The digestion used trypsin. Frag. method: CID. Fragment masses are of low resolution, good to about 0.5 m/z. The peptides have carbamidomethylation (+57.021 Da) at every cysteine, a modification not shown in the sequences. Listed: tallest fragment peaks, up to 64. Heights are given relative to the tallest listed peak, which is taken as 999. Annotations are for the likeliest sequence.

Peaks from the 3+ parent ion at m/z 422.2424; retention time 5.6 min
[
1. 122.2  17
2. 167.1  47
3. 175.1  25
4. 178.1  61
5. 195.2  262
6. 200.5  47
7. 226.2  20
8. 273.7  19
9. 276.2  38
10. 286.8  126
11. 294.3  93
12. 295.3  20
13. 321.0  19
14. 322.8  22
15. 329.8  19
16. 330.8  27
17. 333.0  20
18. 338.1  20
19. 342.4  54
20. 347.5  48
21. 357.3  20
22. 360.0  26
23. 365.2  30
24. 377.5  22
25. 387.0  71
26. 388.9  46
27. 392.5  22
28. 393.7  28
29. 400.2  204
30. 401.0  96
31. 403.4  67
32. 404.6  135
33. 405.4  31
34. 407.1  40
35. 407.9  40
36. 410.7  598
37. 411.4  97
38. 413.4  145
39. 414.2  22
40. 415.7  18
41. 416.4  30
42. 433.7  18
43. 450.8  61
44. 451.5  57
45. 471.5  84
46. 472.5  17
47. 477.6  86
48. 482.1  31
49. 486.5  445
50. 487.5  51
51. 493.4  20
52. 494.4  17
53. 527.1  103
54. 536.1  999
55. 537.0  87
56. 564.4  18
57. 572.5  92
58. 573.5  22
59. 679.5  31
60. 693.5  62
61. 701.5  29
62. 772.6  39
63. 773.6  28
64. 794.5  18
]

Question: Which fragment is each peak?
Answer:
y1 +R: 175.1
y3 +PK: 400.2
y4 +A: 471.5
y5 +T: 572.5
y5^2+: 286.8
y6 +E: 701.5
y7 +A: 772.6
y7^2+: 387.0
y8^2+ +K: 450.8
y9^2+ +A: 486.5
y10^2+ +V: 536.1
b2 +GH: 195.2
b3 +V: 294.3
b5 +AK: 493.4
b6 +A: 564.4
b7 +E: 693.5
b8 +T: 794.5
y9-18^2+: 477.6
y10-18^2+: 527.1
b3-18: 276.2
a2: 167.1
y4 iso1: 472.5
y5 iso1: 573.5

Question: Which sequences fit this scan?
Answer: GHVAKAETAPKR, probability 99%